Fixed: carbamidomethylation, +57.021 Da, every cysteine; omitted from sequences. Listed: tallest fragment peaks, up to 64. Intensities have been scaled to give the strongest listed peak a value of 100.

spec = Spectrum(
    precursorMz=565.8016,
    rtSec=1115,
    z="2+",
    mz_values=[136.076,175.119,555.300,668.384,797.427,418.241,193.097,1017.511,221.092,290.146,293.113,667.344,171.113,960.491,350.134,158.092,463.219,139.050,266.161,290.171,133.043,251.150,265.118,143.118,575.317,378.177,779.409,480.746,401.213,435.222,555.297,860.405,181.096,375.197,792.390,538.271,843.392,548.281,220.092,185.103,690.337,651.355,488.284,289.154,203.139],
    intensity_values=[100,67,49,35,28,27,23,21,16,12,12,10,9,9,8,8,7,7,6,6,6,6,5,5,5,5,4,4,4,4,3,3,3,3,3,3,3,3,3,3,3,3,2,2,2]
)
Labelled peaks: 175.119 y1+ +R; 290.146 y2+ +D; 418.241 y3+ +K; 555.300 y4+ +H; 668.384 y5+ +L; 797.427 y6+ +E; 960.491 y7+ +Y; 480.746 y7++; 1017.511 y8+ +G; 171.113 b2+ +LG; 463.219 b4+ +YE; 158.092 y1-NH3+; 401.213 y3-NH3+; 538.271 y4-NH3+; 651.355 y5-NH3+; 779.409 y6-H2O+; 143.118 a2+; 435.222 a4+; 193.097 internal GY-CO; 221.092 internal GY; 251.150 internal LH; 265.118 internal YE-CO; 266.161 internal HK; 293.113 internal YE; 350.134 internal GYE; 136.076 Imm-Y
Matches:
  LGYELHKDR: confident
Explained intensity: 86%; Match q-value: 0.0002; Source protein: Complement C1r subcomponent (C1R, F6Z5L1); Taxon: Equus caballus

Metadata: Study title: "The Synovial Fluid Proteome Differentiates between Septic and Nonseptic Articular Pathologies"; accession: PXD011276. This one is from Equus caballus. Recorded for this sample: material: synovial fluid; health: osteochondrosis; extract: ProteoMiner low-abundance protein enrichment, on-bead tryptic digest. For digestion, trypsin was used. MS instrument: Q Exactive.